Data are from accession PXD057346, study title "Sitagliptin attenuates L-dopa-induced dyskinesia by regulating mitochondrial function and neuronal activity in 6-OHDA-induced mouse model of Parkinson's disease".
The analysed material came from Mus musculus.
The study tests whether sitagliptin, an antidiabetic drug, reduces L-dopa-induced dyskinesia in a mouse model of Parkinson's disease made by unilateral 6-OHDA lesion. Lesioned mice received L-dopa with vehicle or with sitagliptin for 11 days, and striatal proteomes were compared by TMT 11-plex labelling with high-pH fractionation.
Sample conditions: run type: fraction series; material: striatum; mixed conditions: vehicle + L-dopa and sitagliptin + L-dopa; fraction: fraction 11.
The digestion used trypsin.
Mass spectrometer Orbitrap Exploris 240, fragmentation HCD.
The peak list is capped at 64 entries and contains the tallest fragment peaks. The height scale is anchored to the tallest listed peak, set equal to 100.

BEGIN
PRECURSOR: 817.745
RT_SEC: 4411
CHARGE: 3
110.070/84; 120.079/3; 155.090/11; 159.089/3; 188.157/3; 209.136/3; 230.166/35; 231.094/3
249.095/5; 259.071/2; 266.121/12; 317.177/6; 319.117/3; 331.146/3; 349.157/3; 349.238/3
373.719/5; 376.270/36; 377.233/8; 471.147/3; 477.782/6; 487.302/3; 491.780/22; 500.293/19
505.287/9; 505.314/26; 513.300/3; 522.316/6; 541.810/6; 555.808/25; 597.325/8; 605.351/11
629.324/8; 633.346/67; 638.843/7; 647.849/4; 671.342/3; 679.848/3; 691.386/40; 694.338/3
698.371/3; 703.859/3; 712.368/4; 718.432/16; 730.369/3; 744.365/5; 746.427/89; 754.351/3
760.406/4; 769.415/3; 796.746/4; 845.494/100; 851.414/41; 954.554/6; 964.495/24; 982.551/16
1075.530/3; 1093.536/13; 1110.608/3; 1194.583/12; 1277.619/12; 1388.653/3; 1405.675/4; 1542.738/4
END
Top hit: (+229.16)-FQQLVHQM(+15.99)TELC(+57.02)WEK(+229.16) (confident, 99%)
Modifications: a TMT 6/10/11-plex tag on the N-terminus, oxidation on M8, carbamidomethylation on C12 and a TMT 6/10/11-plex tag on K15
Theoretical neutral mass: 2450.2492 Da
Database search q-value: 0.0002
Taxon: Mus musculus
Residues the ladder does not order: none
Marked peaks:
- 110.070: H immonium
- 120.079: F immonium
- 159.089: W immonium
- 230.166: intact tag
- 231.094: internal-TE
- 266.121: internal-HQ
- 349.238: a1
- 376.270: y1
- 377.233: b1
- 487.302: y2-H2O
- 491.780: b6^2
- 505.287: b2
- 505.314: y2
- 555.808: b7^2
- 605.351: a3
- 629.324: b8^2
- 633.346: b3
- 679.848: b9^2
- 691.386: y3
- 718.432: a4
- 744.365: b10^2
- 746.427: b4
- 845.494: b5
- 851.414: y4
- 954.554: a6
- 964.495: y5
- 982.551: b6
- 1075.530: y6-H2O
- 1093.536: y6
- 1110.608: b7
- 1194.583: y7
- 1277.619: y8-CH4SO
- 1405.675: y9-CH4SO
- 1542.738: y10-CH4SO